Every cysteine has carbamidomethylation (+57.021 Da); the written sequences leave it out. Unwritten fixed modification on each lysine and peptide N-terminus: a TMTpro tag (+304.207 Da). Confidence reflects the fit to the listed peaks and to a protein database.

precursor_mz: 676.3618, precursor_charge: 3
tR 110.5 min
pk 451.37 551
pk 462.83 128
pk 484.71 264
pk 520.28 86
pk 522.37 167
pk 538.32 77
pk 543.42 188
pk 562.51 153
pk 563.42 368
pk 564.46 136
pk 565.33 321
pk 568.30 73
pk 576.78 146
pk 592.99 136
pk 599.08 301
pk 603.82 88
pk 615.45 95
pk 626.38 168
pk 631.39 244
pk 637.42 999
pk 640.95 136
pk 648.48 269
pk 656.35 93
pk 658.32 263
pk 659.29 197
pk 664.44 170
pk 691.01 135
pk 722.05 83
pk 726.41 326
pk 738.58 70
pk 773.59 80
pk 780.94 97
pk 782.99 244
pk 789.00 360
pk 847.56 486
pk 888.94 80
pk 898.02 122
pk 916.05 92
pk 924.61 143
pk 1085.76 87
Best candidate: DRPSAAHIVEALETDV, 99%
Precursor mass error: -1.0 ppm
Bond coverage: 10 of 15
Protein match: Lymphokine-activated killer T-cell-originated protein kinase (PBK, Q96KB5)
Precursor neutral mass: 2026.064 Da
Order taken from the database: D1-A5, A11-L12
Assigned peaks:
pk 451.37 551 (unassigned)
pk 462.83 128 (unassigned)
pk 484.71 264 (unassigned)
pk 520.28 86 (b7^2)
pk 522.37 167 (unassigned)
pk 538.32 77 (unassigned)
pk 543.42 188 (unassigned)
pk 562.51 153 (unassigned)
pk 563.42 368 (y10^2)
pk 564.46 136 (unassigned)
pk 565.33 321 (b13^3)
pk 568.30 73 (unassigned)
pk 576.78 146 (b8^2)
pk 592.99 136 (unassigned)
pk 599.08 301 (y11^2)
pk 603.82 88 (unassigned)
pk 615.45 95 (unassigned)
pk 626.38 168 (b9^2)
pk 631.39 244 (unassigned)
pk 637.42 999 (b15^3)
pk 640.95 136 (unassigned)
pk 648.48 269 (unassigned)
pk 656.35 93 (b3-NH3)
pk 658.32 263 (unassigned)
pk 659.29 197 (unassigned)
pk 664.44 170 (unassigned)
pk 691.01 135 (b10^2)
pk 722.05 83 (unassigned)
pk 726.41 326 (y14^2 or b11^2)
pk 738.58 70 (unassigned)
pk 773.59 80 (unassigned)
pk 780.94 97 (unassigned)
pk 782.99 244 (b12^2)
pk 789.00 360 (unassigned)
pk 847.56 486 (b13^2)
pk 888.94 80 (b14-H2O^2)
pk 898.02 122 (b14^2)
pk 916.05 92 (unassigned)
pk 924.61 143 (unassigned)
pk 1085.76 87 (unassigned)

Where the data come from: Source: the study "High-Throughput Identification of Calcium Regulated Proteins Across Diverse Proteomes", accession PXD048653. Sample from Homo sapiens. Sample details: strain: HEK293T; material: cell lysate, soluble fraction after heating; treatment: thermal gradient 42-62 °C (PISA); fraction: 3. The sample was digested using trypsin. Recorded with CID fragmentation (instrument: Orbitrap Eclipse). Fragment m/z values are accurate only to about 0.5.